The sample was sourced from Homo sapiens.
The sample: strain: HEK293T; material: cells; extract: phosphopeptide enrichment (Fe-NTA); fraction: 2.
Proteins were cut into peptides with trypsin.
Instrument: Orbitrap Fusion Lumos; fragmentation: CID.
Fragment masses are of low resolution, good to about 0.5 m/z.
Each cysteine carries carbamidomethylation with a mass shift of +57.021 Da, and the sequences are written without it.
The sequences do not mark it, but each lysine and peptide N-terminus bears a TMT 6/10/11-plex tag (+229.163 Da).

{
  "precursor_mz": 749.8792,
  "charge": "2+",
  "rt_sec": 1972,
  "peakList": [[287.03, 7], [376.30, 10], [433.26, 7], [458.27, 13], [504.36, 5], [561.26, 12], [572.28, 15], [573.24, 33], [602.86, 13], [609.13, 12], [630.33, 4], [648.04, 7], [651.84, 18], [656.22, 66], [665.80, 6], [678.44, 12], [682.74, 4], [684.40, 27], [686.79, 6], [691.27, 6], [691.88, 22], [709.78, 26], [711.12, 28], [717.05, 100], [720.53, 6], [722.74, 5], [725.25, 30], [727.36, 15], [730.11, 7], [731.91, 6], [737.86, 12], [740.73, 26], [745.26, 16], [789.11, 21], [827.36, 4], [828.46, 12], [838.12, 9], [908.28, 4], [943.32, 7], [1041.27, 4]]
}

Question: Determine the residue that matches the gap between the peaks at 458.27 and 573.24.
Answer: A difference of 114.97 is observed; it matches aspartate (D), residue mass 115.03.

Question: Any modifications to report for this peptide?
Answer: Yes, this peptide carries phosphorylation on T4.

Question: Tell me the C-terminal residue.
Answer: K, lysine.

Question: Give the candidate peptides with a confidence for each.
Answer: LDDT(ph)PSGAGK - 95% / LDDTPS(ph)GAGK - 5%
Localization is not certain.

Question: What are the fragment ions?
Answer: [(376.30, "y1"), (433.26, "y2"), (504.36, "y3"), (561.26, "y4"), (745.26, "y6"), (1041.27, "y8"), (458.27, "b2"), (573.24, "b3"), (630.33, "y5-H2O"), (727.36, "y6-H2O"), (828.46, "y7-H3PO4"), (908.28, "y7-H2O"), (943.32, "y8-H3PO4"), (656.22, "b4-H3PO4"), (740.73, "precursor-H2O++")]